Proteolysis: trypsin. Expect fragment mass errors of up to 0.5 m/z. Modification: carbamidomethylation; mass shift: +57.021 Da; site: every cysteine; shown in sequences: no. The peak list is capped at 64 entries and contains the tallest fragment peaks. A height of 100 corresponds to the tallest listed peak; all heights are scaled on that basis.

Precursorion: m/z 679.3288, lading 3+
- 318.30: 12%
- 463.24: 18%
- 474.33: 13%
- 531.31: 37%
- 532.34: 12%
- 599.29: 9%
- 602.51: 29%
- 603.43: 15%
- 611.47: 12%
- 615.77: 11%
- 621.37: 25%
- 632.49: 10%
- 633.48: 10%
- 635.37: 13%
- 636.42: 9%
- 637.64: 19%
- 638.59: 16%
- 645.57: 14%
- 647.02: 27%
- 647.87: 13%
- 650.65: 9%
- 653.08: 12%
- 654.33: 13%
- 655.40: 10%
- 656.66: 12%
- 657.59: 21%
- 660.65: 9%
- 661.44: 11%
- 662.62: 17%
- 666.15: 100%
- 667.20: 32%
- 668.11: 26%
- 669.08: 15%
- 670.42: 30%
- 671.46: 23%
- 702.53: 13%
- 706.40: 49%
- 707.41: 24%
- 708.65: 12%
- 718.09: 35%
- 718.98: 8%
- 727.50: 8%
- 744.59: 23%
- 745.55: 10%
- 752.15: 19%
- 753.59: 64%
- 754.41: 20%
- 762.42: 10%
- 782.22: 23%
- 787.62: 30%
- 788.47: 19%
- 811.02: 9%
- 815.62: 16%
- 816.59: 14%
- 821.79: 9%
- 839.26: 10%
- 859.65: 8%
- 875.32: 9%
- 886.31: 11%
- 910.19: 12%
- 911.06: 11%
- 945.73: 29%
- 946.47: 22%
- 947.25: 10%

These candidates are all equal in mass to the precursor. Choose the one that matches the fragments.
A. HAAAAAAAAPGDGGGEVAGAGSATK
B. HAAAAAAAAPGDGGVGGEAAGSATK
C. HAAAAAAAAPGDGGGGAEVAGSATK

The answer is C.

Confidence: 0.99
Fragment ions: {"y5": 463.24, "y8": 762.42, "y13(2+)": 531.31, "y16(2+)": 666.15, "b8": 635.37, "b8(2+)": 318.30, "b9": 706.40, "b16(2+)": 602.51, "b18(2+)": 702.53, "b19(2+)": 752.15, "b20(2+)": 787.62, "b22(2+)": 859.65, "b24(2+)": 945.73, "b9 13C": 707.41}